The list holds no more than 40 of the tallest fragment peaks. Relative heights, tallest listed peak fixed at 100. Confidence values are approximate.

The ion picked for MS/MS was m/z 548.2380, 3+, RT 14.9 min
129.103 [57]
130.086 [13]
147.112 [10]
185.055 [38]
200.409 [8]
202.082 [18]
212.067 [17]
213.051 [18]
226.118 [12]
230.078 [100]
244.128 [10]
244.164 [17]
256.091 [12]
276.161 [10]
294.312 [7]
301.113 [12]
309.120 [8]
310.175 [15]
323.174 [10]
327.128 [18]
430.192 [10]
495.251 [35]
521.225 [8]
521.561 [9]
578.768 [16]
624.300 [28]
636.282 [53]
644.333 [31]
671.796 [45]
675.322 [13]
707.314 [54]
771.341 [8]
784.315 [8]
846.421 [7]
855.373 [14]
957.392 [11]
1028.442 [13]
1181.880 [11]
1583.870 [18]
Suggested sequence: DNAADKADAM(+15.99)EGQYK
Certainty: 0.99
Other possibilities: none
Mods: oxidation on M10
Molecular formula: C66H103N19O28S
Precursor error: -1.2 ppm
Intensity explained: 70%
Backbone bonds with an ion: 11 of 14
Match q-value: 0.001
Protein: Tropomyosin (PSYICH_LOCUS13360, A0A9P0GJV2)
Protein's organism: Psylliodes chrysocephalus
Measured neutral mass: 1641.692 Da
Peaks accounted for:
b2	230.078
y1-H2O	129.103
y13^2	707.314
y11^2	636.282
y12^2	671.796
y4	495.251
y5	624.300
a2	202.082
b2-NH3	213.051
b2-H2O	212.067
y10^2	578.768
y2	310.175
y1-NH3	130.086
y9	1028.442
y13-CH4SO^2	675.322
b3	301.113
y8	957.392
DKAD internal	430.192
y1	147.112
DK internal	244.128
y6	771.341
b8-NH3	784.315

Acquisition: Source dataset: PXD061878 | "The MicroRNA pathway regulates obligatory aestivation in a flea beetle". Biological source: Psylliodes chrysocephalus. Experimental condition: material: whole body, adult females (pool of 4). Protein digestion was performed with trypsin. The mass spectrometer used was Q Exactive, with HCD as the fragmentation method.